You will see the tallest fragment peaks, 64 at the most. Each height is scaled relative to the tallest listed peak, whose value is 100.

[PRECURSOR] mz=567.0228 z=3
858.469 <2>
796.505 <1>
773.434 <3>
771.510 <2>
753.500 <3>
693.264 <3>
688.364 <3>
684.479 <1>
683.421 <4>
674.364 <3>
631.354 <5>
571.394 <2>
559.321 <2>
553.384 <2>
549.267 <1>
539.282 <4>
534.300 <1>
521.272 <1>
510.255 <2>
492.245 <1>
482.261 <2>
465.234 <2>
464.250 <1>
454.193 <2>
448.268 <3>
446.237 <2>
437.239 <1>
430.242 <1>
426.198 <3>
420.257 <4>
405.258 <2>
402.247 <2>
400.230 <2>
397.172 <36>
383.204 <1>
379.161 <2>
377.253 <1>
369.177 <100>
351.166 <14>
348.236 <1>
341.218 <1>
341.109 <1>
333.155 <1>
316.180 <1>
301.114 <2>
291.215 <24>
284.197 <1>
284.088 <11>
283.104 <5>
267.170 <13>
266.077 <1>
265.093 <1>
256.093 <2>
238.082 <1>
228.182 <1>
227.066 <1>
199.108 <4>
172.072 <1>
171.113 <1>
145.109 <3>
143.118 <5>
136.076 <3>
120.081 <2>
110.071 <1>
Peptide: (itraq4)-LLSLISIALPENK(itraq4)
Certainty: good
Also possible: none
PTMs: an iTRAQ 4-plex tag on the N-terminus and an iTRAQ 4-plex tag on K13
Calculated monoisotopic mass: 1698.0535 Da
Mass error: -4.1 ppm
Intensity explained: 14%
Bonds covered: 7 of 12
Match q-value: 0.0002
From protein: E3 ubiquitin-protein ligase HUWE1 (Huwe1, Q7TMY8)
Peak identities:
145.109,intact tag
291.215,y1
316.180,y4^2
405.258,y2
534.300,y3
553.384,b4-H2O
571.394,b4
631.354,y4
684.479,b5
753.500,b6-H2O
771.510,b6

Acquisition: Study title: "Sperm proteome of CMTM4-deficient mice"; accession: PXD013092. The analysed material came from Mus musculus. The sample: material: sperm; itraq mix: Cmtm4 knockout and wild type. Proteins were digested with trypsin. Data acquired on Q Exactive.